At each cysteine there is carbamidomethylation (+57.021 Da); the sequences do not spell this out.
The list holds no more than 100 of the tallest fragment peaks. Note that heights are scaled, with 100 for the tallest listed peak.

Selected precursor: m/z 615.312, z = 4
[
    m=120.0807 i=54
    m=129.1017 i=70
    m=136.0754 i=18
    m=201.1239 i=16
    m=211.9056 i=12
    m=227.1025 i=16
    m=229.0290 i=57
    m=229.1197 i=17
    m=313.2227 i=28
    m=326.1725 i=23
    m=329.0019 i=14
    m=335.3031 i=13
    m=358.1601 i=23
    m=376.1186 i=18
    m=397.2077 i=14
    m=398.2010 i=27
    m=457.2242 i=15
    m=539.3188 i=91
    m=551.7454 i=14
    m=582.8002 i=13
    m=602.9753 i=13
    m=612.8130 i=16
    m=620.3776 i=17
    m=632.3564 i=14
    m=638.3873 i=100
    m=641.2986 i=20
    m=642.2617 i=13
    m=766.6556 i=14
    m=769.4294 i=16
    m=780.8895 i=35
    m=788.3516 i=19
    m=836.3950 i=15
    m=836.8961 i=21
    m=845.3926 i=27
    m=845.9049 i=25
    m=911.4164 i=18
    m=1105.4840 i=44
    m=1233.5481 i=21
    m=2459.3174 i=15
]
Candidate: KLAPEVMEDLVKSTEFNEHEL
Chance of being right: 90%
Elemental formula: C108H172N26O37S
Bonds covered: 9 of 20
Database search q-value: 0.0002
Protein's organism: Homo sapiens
Observed mass: 2457.219 Da
Stretches of unproven order: K1-A3, P4-E5, D9-K12, S13-E15, N17-E18, H19-L21
Fragment assignments: 638.3873: b6 | 539.3188: b5 | 120.0807: F immonium | 1105.4840: y9 | 780.8895: y13^2 | 313.2227: b3 | 398.2010: y3 | 845.3926: y14^2 | 326.1725: int. PEV | 358.1601: int. EDL | 836.8961: y14-NH3^2 | 641.2986: y5 | 788.3516: y6 | 376.1186: int. MED | 620.3776: b6-H2O | 229.1197: int. EV | 769.4294: b7 | 201.1239: int. EV-CO | 227.1025: int. PE | 836.3950: y14-H2O^2 | 397.2077: int. APEV

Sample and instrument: The sample originates from Homo sapiens. The sample: material: frontal cortex; clinical group: Alzheimer's disease. Digestion: Lys-N. Recorded with HCD fragmentation (instrument: Orbitrap Eclipse).